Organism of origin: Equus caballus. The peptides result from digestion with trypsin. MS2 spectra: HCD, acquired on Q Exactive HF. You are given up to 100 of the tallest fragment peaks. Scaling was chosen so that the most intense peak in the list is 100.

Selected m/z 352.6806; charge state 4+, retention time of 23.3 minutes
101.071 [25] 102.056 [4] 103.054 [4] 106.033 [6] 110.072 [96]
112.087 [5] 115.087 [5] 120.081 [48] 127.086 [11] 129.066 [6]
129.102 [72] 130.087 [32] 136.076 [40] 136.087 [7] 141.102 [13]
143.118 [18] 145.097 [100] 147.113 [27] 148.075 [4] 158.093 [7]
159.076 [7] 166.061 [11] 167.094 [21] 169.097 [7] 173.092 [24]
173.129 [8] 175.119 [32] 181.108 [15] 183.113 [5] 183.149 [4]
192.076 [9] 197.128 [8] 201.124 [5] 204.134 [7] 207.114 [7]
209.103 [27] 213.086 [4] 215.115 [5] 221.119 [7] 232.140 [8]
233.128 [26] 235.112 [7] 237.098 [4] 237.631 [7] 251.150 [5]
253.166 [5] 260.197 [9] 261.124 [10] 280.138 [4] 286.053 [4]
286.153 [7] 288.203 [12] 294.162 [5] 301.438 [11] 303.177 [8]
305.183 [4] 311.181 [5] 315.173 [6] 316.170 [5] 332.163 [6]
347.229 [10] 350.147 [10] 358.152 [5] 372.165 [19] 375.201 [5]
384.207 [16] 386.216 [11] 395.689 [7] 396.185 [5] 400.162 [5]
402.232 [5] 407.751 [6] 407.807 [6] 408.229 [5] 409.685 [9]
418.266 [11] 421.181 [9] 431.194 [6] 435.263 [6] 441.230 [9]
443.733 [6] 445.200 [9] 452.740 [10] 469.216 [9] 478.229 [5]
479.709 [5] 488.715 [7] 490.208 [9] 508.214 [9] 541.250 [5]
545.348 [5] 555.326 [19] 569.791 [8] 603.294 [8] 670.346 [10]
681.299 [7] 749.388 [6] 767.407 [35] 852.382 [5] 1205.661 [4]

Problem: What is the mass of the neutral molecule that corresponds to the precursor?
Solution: It is 1406.693 Da, since (m/z − 1.00728) × 4 gives that value.

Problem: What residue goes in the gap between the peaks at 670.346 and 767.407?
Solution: That is a gap of 97.061, so it matches proline (P) (residue mass 97.053).

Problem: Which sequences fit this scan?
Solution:
1. TAPYAHPDHASLK - 99%

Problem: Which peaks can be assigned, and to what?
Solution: 110.072 immonium H | 129.102 y1-H2O | 130.087 y1-NH3 | 136.076 immonium Y | 145.097 a2 | 147.113 y1 | 173.092 b2 | 201.124 y4-NH3(2+) | 260.197 y2 | 332.163 APY internal | 347.229 y3 | 350.147 HPD internal | 372.165 YAH internal | 375.201 y7-H2O(2+) | 384.207 y7(2+) | 418.266 y4 | 421.181 AHPD internal | 443.733 y8-H2O(2+) | 452.740 y8(2+) | 469.216 PYAH internal | 508.214 PDHAS internal | 555.326 y5 | 569.791 y10(2+) | 670.346 y6 | 681.299 PYAHPD internal | 749.388 y7-H2O | 767.407 y7